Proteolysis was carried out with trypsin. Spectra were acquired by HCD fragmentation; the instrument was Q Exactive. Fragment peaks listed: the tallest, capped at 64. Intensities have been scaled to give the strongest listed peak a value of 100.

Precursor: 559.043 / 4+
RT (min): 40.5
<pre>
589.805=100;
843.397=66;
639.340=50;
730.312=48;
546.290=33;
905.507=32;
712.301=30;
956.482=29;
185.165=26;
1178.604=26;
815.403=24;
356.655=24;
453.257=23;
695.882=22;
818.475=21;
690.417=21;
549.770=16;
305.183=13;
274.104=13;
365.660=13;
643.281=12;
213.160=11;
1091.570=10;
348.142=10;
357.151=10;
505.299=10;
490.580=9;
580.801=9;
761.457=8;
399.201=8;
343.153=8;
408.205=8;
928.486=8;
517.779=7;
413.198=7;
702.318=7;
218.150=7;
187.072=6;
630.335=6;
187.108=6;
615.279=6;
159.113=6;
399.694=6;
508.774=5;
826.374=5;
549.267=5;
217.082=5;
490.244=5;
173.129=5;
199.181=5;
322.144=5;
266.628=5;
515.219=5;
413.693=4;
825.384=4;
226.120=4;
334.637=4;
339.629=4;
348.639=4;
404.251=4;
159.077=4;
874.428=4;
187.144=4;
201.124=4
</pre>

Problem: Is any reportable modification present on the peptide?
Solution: No, there is none to report.

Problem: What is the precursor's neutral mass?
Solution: The expression (m/z − 1.00728) × 4 evaluates to 2232.143 Da.

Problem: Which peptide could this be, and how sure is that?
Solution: {"DERNQSIIVSGESGAGKTVSAK": 0.99}

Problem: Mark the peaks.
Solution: 159.08: SA internal, 159.11: VS-CO internal, 185.17: IV-CO internal, 187.07: GE internal, 187.11: VS internal, 201.12: y(2)-NH3, 213.16: IV internal, 217.08: a(2), 218.15: y(2), 274.10: SGE internal, 305.18: y(3), 322.14: b(5)++, 356.66: b(6)-H2O++, 357.15: b(6)-NH3++, 365.66: b(6)++, 404.25: y(4), 413.20: b(7)-H2O++, 413.69: b(7)-NH3++, 453.26: y(10)++, 505.30: y(5), 508.77: y(11)-H2O++, 515.22: b(4), 517.78: y(11)++, 546.29: y(12)++, 580.80: y(13)-H2O++, 589.81: y(13)++, 630.34: y(14)-H2O++, 639.34: y(14)++, 643.28: b(5), 690.42: y(7), 695.88: y(15)++, 702.32: a(6), 712.30: b(6)-H2O, 730.31: b(6), 761.46: y(8), 815.40: a(7), 818.48: y(9), 825.38: b(7)-H2O, 826.37: b(7)-NH3, 843.40: b(7), 905.51: y(10), 928.49: a(8), 956.48: b(8), 1091.57: y(12), 1178.60: y(13)

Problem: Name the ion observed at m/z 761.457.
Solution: m/z 761.457 is due to y(8), that is, the last 8 residues (AGKTVSAK), charge 1+.

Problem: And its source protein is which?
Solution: Unconventional myosin-Va (MYO5A, Q9Y4I1, Homo sapiens), residues 153 to 174; the same sequence is also encoded elsewhere (other genes: 1).

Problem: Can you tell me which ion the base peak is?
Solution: The identity of the m/z 589.805 peak is y(13)++: the last 13 residues (SGESGAGKTVSAK), charge 2+.

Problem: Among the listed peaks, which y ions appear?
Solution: y2, y3, y4, y5, y7, y8, y9, y10, y11, y12, y13, y14 and y15.